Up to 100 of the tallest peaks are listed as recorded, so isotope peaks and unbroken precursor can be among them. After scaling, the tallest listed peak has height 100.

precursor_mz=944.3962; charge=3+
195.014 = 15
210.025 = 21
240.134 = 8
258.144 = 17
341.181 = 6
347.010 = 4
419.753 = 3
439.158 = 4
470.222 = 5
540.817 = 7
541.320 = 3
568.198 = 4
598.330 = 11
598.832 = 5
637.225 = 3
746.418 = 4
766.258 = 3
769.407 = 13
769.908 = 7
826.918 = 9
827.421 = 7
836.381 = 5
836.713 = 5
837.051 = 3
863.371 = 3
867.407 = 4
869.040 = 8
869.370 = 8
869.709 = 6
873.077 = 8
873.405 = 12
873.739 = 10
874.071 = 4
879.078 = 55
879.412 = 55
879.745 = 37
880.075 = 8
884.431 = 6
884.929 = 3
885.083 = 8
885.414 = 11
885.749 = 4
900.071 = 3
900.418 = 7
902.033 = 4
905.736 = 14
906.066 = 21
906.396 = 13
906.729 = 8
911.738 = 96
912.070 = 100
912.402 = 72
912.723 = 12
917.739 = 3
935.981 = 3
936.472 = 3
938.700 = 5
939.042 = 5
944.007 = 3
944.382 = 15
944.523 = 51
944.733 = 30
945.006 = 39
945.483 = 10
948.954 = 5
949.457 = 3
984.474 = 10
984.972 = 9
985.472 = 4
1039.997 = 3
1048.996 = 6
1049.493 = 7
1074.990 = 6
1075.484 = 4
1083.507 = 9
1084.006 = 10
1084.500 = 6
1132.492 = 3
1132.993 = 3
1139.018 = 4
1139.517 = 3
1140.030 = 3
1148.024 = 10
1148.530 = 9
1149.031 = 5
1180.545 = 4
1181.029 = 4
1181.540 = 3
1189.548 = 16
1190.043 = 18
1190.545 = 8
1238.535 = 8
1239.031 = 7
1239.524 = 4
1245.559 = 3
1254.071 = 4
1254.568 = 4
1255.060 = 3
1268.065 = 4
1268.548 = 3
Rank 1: KET(ph)ES(ph)EAEDDNLDDLERHLREK
Confidence in the match: near certain
PTMs: phosphorylation on T3 and phosphorylation on S5
Formula: C108H177N33O52P2
Theoretical neutral mass: 2830.1696 Da
Precursor error: -1.0 ppm
Intensity explained: 45%
Bonds covered: 12 of 21
Taxon: Mus musculus
Peaks accounted for: 912.07 is p-H3PO4^3+ M+1; 911.74 is p-H3PO4^3+; 912.40 is p-H3PO4^3+ M+2; 258.14 is b2; 769.41 is y12^2+; 912.72 is p-H3PO4^3+ M+3; 598.33 is y9^2+; 1148.02 is y19-H3PO4^2+; 1084.01 is y18-H3PO4^2+ M+1; 984.47 is y16^2+; 826.92 is y13^2+; 984.97 is y16^2+ M+1; 1083.51 is y18-H3PO4^2+; 1148.53 is y19-H3PO4^2+ M+1; 1238.54 is y20-H3PO4^2+; 240.13 is b2-H2O; 540.82 is y8^2+; 1239.03 is y20-H3PO4^2+ M+1; 827.42 is y13^2+ M+1; 769.91 is y12^2+ M+1; 1049.49 is y17^2+ M+1; 1049.00 is y17^2+; 341.18 is b3-H3PO4; 884.43 is y14^2+; 1084.50 is y18-H3PO4^2+ M+2; 948.95 is y15^2+; 470.22 is b4-H3PO4; 598.83 is y9^2+ M+1; 1149.03 is y19-H3PO4^2+ M+2; 1239.52 is y20-H3PO4^2+ M+2; 985.47 is y16^2+ M+2; 568.20 is b4; 439.16 is b3; 949.46 is y15^2+ M+1; 419.75 is y6^2+; 884.93 is y14^2+ M+1; 1132.99 is y18^2+ M+1; 1132.49 is y18^2+; 1040.00 is y17-H2O^2+; 541.32 is y8^2+ M+1; 637.23 is b5-H3PO4; 766.26 is b6-H3PO4

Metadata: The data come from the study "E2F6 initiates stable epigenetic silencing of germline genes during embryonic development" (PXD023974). Material from Mus musculus was analysed. Sample conditions: strain: E14TG2a embryonic stem cells; material: nuclear extract; genotype: 3xHA-E2F6 expressing; treatment: anti-HA immunoprecipitation. The mass spectrometer used for acquisition was Q Exactive Plus.